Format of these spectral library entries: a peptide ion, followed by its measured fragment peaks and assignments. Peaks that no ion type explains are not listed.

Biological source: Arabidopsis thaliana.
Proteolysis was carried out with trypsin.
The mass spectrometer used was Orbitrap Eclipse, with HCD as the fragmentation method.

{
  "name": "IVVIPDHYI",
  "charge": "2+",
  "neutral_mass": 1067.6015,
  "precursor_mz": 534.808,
  "mz": [86.096, 110.071, 136.075, 185.165, 213.160, 312.228, 350.145, 432.224, 513.209, 626.291, 644.302, 757.386, 856.453],
  "intensity": [97, 12, 13, 100, 73, 22, 22, 18, 22, 16, 76, 15, 18],
  "ann": ["L/I immonium", "H immonium", "Y immonium", "a2", "b2", "b3", "int PDH", "y3", "int PDHY", "y5-H2O", "y5", "y6", "y7"]
}
Match confidence: 0.98

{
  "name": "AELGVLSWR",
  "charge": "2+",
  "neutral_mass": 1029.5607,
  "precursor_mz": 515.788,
  "mz": [84.044, 86.096, 102.055, 143.117, 171.113, 173.091, 175.119, 201.087, 270.181, 344.169, 361.198, 371.192, 448.230, 561.314, 660.380, 717.403, 830.487],
  "intensity": [6, 63, 11, 5, 6, 50, 17, 73, 4, 5, 5, 9, 30, 61, 18, 100, 62],
  "ann": ["E-H2O immonium", "L/I immonium", "E immonium", "int LG-CO", "int LG", "a2", "y1", "b2", "int LGV", "y2-NH3", "y2", "b4", "y3", "y4", "y5", "y6", "y7"]
}
Match confidence: 0.99

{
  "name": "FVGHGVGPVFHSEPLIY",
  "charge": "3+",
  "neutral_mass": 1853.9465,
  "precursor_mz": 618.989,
  "mz": [110.071, 120.081, 136.076, 182.081, 183.149, 211.144, 219.149, 295.165, 314.134, 413.229, 441.225, 498.246, 567.794, 597.313, 602.302, 611.311, 654.331, 666.827, 675.832, 715.352, 715.854, 724.357, 724.858, 771.893, 780.899, 781.401, 850.454, 997.524, 1134.579, 1350.645, 1351.655],
  "intensity": [12, 7, 60, 100, 14, 14, 9, 13, 9, 12, 11, 9, 14, 21, 10, 14, 8, 31, 51, 10, 10, 44, 50, 10, 45, 59, 9, 15, 9, 11, 11],
  "ann": ["H immonium", "F immonium", "Y immonium", "y1", "int PL-CO", "int PL", "a2", "y2", "int SEP", "a4", "b4", "b5", "b11^2", "b6", "b12-H2O^2", "b12^2", "b7", "b13-H2O^2", "b13^2", "b14-H2O^2", "b14-H2O^2 iso1", "b14^2", "b14^2 iso1", "b15-H2O^2", "b15^2", "b15^2 iso1", "b9", "b10", "b11", "b13", "b13 iso1"]
}
Match confidence: 0.99